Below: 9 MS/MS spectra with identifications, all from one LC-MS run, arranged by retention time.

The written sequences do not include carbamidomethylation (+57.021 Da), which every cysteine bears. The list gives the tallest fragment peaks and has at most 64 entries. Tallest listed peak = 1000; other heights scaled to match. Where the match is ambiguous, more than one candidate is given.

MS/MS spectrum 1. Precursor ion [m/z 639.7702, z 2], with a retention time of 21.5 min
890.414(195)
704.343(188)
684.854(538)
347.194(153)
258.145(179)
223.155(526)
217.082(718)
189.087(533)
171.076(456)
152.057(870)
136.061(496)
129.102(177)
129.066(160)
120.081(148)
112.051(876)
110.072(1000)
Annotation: 129.10 [y1-H2O], 189.09 [a2], 217.08 [b2], 258.15 [y2-H2O], 347.19 [y3], 704.34 [y6], 890.41 [y8]
Leading candidate: TDGDGEIDEAEK, probability 90%
Molecular formula: C50H79N13O26 | Bonds covered: 4 of 11 | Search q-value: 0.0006 | Neutral mass: 1277.526 Da | Stretches of unproven order: T1-D2, G3-D4, G5-E6, I7-E9, A10-K12

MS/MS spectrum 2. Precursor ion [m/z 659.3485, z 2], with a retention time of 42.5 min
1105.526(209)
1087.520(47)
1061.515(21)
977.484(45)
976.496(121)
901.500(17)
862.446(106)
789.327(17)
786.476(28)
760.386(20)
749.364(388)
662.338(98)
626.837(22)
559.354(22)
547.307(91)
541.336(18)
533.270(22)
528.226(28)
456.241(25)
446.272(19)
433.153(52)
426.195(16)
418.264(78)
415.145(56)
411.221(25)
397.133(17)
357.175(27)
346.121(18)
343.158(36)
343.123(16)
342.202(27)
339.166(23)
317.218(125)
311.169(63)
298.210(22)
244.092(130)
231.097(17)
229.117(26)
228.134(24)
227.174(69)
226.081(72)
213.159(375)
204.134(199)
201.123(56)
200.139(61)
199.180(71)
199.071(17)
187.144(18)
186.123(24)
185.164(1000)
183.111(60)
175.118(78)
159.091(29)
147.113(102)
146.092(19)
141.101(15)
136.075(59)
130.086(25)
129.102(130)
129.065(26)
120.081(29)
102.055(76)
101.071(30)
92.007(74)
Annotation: 102.06 [imm. E], 129.10 [y1-H2O], 130.09 [y1-NH3], 147.11 [y1], 183.11 [internal-IS-H2O], 185.16 [a2], 186.12 [y2-H2O], 200.14 [internal-NI-CO], 201.12 [internal-IS], 204.13 [y2], 213.16 [b2], 226.08 [internal-EN-H2O], 228.13 [internal-NI], 229.12 [internal-VE], 231.10 [internal-ET], 244.09 [internal-EN], 317.22 [y3], 339.17 [internal-ENI-H2O], 342.20 [b3], 343.16 [internal-VEN], 346.12 [internal-DET], 357.18 [internal-ENI], 418.26 [y4], 433.15 [internal-SDET], 456.24 [b4], 547.31 [y5], 662.34 [y6], 749.36 [y7], 862.45 [y8], 976.50 [y9], 1087.52 [y10-H2O], 1105.53 [y10]
Leading candidate: LVENISDETLGK, probability 99%
Molecular formula: C56H96N14O22 | Bonds covered: 10 of 11 | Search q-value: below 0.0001 | Neutral mass: 1316.682 Da | Stretches of unproven order: L1-V2

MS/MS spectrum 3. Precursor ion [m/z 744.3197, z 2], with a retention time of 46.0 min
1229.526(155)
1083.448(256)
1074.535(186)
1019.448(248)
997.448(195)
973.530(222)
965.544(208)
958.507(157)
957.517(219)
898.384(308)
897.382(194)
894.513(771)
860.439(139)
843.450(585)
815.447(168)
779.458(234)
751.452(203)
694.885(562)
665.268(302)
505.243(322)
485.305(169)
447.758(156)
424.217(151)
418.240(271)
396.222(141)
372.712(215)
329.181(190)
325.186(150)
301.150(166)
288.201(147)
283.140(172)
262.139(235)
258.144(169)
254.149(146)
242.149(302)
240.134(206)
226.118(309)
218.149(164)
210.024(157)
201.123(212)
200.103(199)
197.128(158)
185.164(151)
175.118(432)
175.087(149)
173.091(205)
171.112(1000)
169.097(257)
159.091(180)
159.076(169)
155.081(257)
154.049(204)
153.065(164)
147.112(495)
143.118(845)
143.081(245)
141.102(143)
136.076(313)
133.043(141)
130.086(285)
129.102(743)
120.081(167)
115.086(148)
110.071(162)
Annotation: 129.10 [y1-H2O], 130.09 [y1-NH3], 133.04 [imm. C(cam)], 143.12 [a2], 147.11 [y1], 159.09 [imm. W], 171.11 [b2], 240.13 [b3-H2O], 258.14 [b3], 262.14 [y2], 505.24 [y4], 665.27 [y5], 1083.45 [y9]
Leading candidate: GLSM[Oxidation]GTM[Oxidation]ICGWDK, probability 99%
Molecular formula: C61H98N16O21S3 | Bonds covered: 7 of 12 | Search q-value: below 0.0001 | Neutral mass: 1486.625 Da | Stretches of unproven order: G1-L2, G5-I8, G10-W11
Apparently also in the isolation window: LGASCVCFGDSGVR, 2+, precursor 742.83. Ions: 175.12 [y1], 242.15 [b3], 329.18 [b4], 418.24 [y4], 897.38 [y8]

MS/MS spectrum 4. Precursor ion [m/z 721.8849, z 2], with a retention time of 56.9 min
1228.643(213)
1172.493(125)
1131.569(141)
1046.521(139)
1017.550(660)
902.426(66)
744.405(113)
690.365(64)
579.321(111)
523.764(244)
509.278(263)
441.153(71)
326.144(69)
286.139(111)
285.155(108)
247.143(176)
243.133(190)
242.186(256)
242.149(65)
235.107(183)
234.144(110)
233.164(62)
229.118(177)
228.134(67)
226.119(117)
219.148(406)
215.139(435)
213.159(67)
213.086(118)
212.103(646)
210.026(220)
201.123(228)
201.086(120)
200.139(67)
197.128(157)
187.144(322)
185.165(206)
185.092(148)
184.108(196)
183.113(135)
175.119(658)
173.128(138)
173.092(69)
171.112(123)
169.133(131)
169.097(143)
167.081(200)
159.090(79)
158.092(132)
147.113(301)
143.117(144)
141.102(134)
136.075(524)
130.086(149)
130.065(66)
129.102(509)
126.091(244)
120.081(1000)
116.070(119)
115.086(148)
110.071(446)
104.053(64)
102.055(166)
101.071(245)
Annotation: 101.07 [imm. Q], 136.08 [imm. Y], 158.09 [y1-NH3], 175.12 [y1], 187.14 [a2], 197.13 [b2-H2O], 215.14 [b2], 326.14 [internal-NPN], 509.28 [y8++], 579.32 [y4], 1017.55 [y8], 1228.64 [y10]
Leading candidate: TIPNPNNIQYLR, probability 90%
Molecular formula: C64H103N19O19 | Bonds covered: 4 of 11 | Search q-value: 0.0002 | Neutral mass: 1441.755 Da | Stretches of unproven order: T1-I2, P3-N4, P5-I8, Q9-L11

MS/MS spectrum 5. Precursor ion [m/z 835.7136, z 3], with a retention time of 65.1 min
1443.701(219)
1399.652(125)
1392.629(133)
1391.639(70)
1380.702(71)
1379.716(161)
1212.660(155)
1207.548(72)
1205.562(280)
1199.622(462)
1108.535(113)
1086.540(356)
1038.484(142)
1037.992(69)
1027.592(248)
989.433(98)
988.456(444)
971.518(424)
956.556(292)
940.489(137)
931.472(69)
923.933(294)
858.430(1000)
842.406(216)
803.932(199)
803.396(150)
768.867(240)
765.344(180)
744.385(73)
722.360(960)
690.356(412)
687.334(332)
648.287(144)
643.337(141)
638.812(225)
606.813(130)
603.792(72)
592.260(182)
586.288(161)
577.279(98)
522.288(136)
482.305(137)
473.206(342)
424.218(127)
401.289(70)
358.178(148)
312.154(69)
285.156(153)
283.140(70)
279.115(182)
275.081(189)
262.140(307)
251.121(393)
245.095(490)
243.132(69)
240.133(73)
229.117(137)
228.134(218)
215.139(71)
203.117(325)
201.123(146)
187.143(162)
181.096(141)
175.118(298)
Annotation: 262.14 [y2], 592.26 [y6], 768.87 [y15++], 842.41 [y16++], 923.93 [y17++], 988.46 [y18++], 1037.99 [y19++]
Leading candidate: GVNCVEYFSGGDRPYLVSGADDK, probability 90%
Molecular formula: C108H161N29O38S | Bonds covered: 7 of 22 | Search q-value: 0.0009 | Neutral mass: 2504.119 Da | Stretches of unproven order: G1-C4, S9-V17, S18-D21, D22-K23

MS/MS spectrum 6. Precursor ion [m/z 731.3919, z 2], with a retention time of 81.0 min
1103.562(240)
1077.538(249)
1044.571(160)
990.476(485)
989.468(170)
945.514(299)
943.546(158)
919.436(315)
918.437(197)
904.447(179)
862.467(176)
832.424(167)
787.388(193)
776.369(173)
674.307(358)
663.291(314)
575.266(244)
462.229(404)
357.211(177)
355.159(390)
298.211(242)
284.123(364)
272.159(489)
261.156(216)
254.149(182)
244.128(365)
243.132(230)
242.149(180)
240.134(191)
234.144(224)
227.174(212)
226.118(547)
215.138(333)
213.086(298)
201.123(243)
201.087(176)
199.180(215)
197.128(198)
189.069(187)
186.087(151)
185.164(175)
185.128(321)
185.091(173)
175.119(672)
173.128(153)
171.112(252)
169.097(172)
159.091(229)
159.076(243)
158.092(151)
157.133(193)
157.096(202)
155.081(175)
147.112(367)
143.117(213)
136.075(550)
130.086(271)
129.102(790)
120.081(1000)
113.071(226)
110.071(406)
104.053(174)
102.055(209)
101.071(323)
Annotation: 102.06 [imm. E], 129.10 [y1-H2O], 130.09 [y1-NH3], 147.11 [y1], 159.08 [b2], 234.14 [y2], 254.15 [b3-H2O], 272.16 [b3], 663.29 [y6], 776.37 [y7], 1077.54 [y10]
Leading candidate: TGLLSTLIGENESK, probability 90%
Molecular formula: C62H108N16O24 | Bonds covered: 7 of 13 | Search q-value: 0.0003 | Neutral mass: 1460.769 Da | Stretches of unproven order: T1-G2, S5-L7, G9-E12

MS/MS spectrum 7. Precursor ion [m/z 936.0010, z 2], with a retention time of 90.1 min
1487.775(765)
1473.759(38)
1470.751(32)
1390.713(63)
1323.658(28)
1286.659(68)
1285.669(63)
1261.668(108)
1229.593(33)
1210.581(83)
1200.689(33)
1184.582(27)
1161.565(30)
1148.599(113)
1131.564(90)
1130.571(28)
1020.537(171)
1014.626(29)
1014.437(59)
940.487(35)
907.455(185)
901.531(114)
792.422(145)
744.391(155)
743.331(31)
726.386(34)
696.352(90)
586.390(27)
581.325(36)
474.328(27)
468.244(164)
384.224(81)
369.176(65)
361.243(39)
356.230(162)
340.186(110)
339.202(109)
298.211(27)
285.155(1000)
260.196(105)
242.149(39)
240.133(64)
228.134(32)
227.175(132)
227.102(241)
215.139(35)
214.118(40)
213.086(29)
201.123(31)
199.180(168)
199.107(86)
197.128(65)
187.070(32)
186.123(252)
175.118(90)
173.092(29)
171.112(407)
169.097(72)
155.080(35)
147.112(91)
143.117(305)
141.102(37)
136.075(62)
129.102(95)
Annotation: 129.10 [y1-H2O], 143.12 [a2], 147.11 [y1], 171.11 [b2], 186.12 [internal-NV-CO], 197.13 [internal-VP], 199.11 [internal-PE-CO], 214.12 [internal-NV], 215.14 [internal-LT], 227.10 [internal-PE], 228.13 [internal-IN], 242.15 [internal-LQ], 260.20 [y2], 285.16 [b3], 340.19 [internal-PEL], 356.23 [a4], 361.24 [y3], 384.22 [b4], 468.24 [internal-PELQ], 474.33 [y4], 581.33 [internal-PELQI], 696.35 [internal-PELQID], 744.39 [y13++], 792.42 [y7], 907.46 [y8], 1020.54 [y9], 1131.56 [y10-NH3], 1148.60 [y10], 1261.67 [y11], 1390.71 [y12], 1470.75 [y13-NH3], 1487.78 [y13]
Leading candidate: GINVPELQIDCSALTIK, probability 99%
Molecular formula: C81H139N21O27S | Bonds covered: 13 of 16 | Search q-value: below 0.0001 | Neutral mass: 1869.987 Da | Stretches of unproven order: G1-I2, C11-A13

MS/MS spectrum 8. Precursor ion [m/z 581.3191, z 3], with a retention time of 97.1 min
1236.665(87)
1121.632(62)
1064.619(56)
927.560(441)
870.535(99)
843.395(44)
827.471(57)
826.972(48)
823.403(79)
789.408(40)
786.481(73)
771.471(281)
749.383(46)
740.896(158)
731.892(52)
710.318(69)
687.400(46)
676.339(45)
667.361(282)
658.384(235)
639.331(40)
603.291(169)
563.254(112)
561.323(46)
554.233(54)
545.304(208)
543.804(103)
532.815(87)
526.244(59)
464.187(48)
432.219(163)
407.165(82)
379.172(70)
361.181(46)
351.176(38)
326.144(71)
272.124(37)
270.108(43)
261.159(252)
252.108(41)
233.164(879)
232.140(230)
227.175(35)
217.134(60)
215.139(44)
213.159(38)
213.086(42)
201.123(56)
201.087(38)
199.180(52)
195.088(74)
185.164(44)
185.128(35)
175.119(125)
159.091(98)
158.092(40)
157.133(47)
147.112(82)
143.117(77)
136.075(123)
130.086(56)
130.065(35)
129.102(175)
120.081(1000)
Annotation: 129.10 [y1-H2O], 130.09 [y1-NH3], 147.11 [y1], 543.80 [y10-NH3++], 639.33 [b6], 687.40 [y6], 786.48 [y7], 843.40 [b8]
Leading candidate: LPEAEVM[Oxidation]GIVQDLAIK, probability 90%
Molecular formula: C77H132N18O25S | Bonds covered: 5 of 15 | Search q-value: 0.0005 | Neutral mass: 1740.935 Da | Stretches of unproven order: L1-V6, M7-G8, Q11-I15

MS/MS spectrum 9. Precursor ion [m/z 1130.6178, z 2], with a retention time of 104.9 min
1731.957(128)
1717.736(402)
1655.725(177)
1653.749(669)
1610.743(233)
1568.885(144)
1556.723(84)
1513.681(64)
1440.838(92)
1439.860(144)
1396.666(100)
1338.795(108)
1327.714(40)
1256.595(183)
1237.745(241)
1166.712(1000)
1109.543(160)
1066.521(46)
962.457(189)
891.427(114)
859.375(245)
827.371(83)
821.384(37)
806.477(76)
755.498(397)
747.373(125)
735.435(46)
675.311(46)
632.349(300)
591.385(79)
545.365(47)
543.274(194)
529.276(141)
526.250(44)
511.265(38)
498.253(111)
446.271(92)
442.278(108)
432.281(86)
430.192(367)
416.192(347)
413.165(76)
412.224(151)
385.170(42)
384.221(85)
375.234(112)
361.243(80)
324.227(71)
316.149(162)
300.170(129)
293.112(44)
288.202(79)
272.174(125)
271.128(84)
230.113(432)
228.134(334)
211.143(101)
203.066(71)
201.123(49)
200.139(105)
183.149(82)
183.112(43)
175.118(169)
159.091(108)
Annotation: 159.09 [imm. W], 230.11 [b2], 324.23 [internal-LPL], 361.24 [y3], 416.19 [b3], 432.28 [y4], 511.27 [b4-H2O], 529.28 [b4], 545.37 [y5], 675.31 [b5-NH3], 755.50 [y7], 821.38 [b6], 1166.71 [y12], 1237.75 [y13], 1338.80 [y14], 1568.89 [y16], 1731.96 [y17]
Leading candidate: TQWLYETTAPGSGLPLLATLK, probability 99%
Molecular formula: C105H166N24O31 | Bonds covered: 12 of 20 | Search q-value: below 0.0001 | Neutral mass: 2259.221 Da | Stretches of unproven order: T1-Q2, P10-L14, P15-L16, T19-K21

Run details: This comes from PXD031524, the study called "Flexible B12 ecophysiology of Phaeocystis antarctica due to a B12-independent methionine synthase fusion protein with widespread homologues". The sample derives from Phaeocystis antarctica. For digestion, trypsin was used. The spectra were recorded on Q Exactive.